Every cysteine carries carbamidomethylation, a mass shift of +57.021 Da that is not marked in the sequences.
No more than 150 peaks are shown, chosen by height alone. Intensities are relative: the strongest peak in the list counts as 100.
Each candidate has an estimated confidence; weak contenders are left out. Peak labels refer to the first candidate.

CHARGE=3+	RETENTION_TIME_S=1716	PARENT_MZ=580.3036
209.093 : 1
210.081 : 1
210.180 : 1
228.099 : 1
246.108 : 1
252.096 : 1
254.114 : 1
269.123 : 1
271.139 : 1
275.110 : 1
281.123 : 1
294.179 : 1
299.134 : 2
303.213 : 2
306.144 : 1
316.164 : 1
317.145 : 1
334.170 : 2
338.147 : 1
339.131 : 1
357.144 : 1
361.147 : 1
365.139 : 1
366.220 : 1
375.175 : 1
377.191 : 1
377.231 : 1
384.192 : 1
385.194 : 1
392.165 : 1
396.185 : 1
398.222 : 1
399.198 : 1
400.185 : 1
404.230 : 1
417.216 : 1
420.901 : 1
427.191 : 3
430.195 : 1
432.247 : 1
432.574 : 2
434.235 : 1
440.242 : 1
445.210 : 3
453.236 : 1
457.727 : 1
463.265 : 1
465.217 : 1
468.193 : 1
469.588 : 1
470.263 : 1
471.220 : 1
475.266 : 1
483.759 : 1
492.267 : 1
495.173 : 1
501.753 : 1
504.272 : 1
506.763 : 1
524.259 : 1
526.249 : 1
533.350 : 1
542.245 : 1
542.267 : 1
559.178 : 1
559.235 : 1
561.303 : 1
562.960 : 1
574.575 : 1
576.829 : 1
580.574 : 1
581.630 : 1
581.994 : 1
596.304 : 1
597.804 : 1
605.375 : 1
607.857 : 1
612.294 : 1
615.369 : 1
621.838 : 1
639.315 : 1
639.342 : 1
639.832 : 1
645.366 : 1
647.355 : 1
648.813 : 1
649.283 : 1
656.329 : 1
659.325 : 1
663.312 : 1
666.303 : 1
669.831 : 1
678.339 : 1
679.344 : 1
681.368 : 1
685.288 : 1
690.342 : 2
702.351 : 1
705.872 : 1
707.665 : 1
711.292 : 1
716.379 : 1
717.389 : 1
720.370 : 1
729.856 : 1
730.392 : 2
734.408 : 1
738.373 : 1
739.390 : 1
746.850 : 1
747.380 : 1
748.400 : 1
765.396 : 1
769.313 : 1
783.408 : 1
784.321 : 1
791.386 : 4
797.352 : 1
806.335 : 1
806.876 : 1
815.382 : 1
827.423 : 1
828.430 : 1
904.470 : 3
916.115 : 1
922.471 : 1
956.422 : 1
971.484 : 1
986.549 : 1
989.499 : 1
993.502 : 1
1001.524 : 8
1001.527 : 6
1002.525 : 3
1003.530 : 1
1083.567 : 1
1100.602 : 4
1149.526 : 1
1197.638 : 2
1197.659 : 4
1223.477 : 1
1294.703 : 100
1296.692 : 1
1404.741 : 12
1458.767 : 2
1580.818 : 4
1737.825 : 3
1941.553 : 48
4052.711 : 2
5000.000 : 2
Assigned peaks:
1294.703 → y11
1404.741 → y12-H2O
1001.527 → y8
791.386 → y6
1580.818 → y14
1100.602 → y9
904.470 → y7
427.191 → b5-H2O
445.210 → b5
1002.525 → y8 M+1
303.213 → y2
299.134 → b4-H2O
1197.638 → y10
690.342 → y5
1003.530 → y8 M+2
639.315 → b7
720.370 → b8-H2O
561.303 → y4
1083.567 → y9-NH3
639.342 → y11-NH3++
738.373 → b8
228.099 → b3-H2O
294.179 → internal PPV
542.267 → b6
246.108 → b3
492.267 → y8-H2O++
317.145 → b4
Likeliest peptide: SASAQPPVPLTEEEKR [very strong]
Mods: none; Error: -0.4 ppm; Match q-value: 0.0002; Observed mass: 1737.889 Da

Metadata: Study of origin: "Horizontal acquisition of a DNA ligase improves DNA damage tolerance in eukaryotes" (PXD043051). Material from Adineta vaga was analysed. Experimental condition: material: whole animal soluble protein extract. Enzymatic digestion was performed using trypsin. Mass spectrometer: timsTOF Pro.